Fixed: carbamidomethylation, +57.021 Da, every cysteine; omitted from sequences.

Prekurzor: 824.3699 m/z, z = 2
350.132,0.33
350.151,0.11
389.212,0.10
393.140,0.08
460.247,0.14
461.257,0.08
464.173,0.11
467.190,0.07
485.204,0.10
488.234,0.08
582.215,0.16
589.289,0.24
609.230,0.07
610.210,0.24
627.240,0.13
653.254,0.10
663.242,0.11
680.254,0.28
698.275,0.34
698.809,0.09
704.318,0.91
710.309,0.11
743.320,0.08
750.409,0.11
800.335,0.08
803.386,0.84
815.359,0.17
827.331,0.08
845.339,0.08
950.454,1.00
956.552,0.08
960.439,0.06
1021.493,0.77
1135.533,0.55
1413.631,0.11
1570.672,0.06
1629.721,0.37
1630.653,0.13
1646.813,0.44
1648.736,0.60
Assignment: SFDYNAFVDEANQK
Est. probability: 0.99
Modified residues: none; Elemental formula: C73H102N18O26; Monoisotopic mass: 1646.7213 Da; Bonds covered: 10 of 13; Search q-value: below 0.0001; Precursor neutral mass: 1646.725 Da; Order not shown by the fragments: S1-F2, N12-K14
Assigned peaks:
y3: 389.212
y4: 460.247
y5: 589.289
y6: 704.318
y7: 803.386
y8: 950.454
y9: 1021.493
y10: 1135.533
y12: 1413.631
b3: 350.132
b5: 627.240
b6: 698.275
b7: 845.339
y12-NH3²⁺: 698.809
b5-H2O: 609.230
b5-NH3: 610.210
b6-H2O: 680.254
b7-H2O: 827.331
prec-H2O²⁺: 815.359
DYN internal: 393.140
DYNA internal: 464.173

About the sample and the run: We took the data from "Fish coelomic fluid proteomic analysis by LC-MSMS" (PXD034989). The digest was prepared with trypsin. MS used: timsTOF Pro.